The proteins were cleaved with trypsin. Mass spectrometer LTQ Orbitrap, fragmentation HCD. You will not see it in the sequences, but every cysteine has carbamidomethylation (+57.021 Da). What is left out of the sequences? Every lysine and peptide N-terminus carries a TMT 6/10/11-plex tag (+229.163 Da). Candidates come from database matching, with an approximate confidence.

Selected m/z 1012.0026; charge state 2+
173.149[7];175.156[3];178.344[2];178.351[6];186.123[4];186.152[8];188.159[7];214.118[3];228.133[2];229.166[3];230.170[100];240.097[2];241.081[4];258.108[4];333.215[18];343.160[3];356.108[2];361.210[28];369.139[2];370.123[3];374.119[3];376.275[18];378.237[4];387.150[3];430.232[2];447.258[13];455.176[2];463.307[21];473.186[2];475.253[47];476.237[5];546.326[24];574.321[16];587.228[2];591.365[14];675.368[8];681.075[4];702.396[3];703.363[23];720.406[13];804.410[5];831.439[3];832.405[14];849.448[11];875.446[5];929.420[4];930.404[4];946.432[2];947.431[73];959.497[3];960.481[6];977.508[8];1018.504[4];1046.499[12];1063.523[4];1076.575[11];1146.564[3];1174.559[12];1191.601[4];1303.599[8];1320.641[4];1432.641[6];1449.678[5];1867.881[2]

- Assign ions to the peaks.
  m/z 376.275: y1 +K
m/z 463.307: y2 +S
m/z 591.365: y3 +Q
m/z 720.406: y4 +E
m/z 849.448: y5 +E
m/z 977.508: y6 +Q
m/z 1076.575: y7 +V
m/z 1191.601: y8 +D
m/z 1320.641: y9 +E
m/z 1449.678: y10 +E
m/z 361.210: b1 +M
m/z 475.253: b2 +N
m/z 574.321: b3 +V
m/z 703.363: b4 +E
m/z 832.405: b5 +E
m/z 947.431: b6 +D
m/z 1046.499: b7 +V
m/z 1174.559: b8 +Q
m/z 1303.599: b9 +E
m/z 1432.641: b10 +E
m/z 702.396: y4-H2O
m/z 831.439: y5-H2O
m/z 959.497: y6-H2O
m/z 960.481: y6-NH3
m/z 929.420: b6-H2O
m/z 930.404: b6-NH3
m/z 333.215: a1
m/z 447.258: a2
m/z 546.326: a3
m/z 675.368: a4
m/z 804.410: a5
m/z 1018.504: a7
m/z 1146.564: a8
m/z 186.123: internal-NV-CO
m/z 214.118: internal-NV
m/z 228.133: internal-VQ
m/z 240.097: internal-QE-H2O
m/z 258.108: internal-QE
m/z 343.160: internal-NVE
m/z 356.108: internal-EED-H2O
m/z 369.139: internal-QEE-H2O
m/z 374.119: internal-EED
m/z 387.150: internal-QEE
m/z 473.186: internal-VEED
m/z 230.170: tag ion

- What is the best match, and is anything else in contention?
  MNVEEDVQEEQSK (confident)

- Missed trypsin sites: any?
  None were missed.

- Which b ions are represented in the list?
  b1, b2, b3, b4, b5, b6, b7, b8, b9 and b10.

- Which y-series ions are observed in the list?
  y1, y2, y3, y4, y5, y6, y7, y8, y9 and y10.